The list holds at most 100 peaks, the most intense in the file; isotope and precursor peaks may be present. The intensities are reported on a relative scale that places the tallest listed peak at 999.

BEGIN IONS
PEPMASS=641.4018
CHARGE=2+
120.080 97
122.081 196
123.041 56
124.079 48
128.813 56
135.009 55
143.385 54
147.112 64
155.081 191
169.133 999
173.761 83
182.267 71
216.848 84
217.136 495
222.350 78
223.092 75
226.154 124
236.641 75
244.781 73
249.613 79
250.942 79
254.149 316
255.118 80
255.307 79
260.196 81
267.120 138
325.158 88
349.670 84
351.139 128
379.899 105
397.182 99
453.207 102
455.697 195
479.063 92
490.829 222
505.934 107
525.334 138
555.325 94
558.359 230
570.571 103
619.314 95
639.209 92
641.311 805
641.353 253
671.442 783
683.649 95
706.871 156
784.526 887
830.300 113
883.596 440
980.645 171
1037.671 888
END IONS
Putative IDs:
* LMGPVILNAILK, 99%
PTMs: none; Molecular formula: C60H108N14O14S; Mass error: +0.0 ppm; Explained intensity: 46%; Bond coverage: 8 of 11; Precursor neutral mass: 1280.789 Da; Order not fixed by the main ion series: L1-M2, N8-I10
Peaks accounted for: 1037.671 [y10], 784.526 [y7], 671.442 [y6], 217.136 [a2], 883.596 [y8], 254.149 [int(GPV)], 558.359 [y5], 490.829 [y9++], 155.081 [int(GP)], 980.645 [y9], 260.196 [y2], 147.112 [y1]

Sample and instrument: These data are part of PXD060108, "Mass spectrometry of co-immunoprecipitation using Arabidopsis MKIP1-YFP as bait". The biological material was derived from Arabidopsis thaliana. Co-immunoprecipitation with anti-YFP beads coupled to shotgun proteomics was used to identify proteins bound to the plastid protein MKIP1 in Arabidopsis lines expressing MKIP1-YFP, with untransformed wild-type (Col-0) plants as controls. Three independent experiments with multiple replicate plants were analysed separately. Experimental condition: strain: Col-0; extract: anti-YFP co-immunoprecipitate. Digestion enzyme: trypsin. Instrument for these spectra: Q Exactive. Where isotope peaks gave a fragment's charge, it was converted to its singly charged m/z.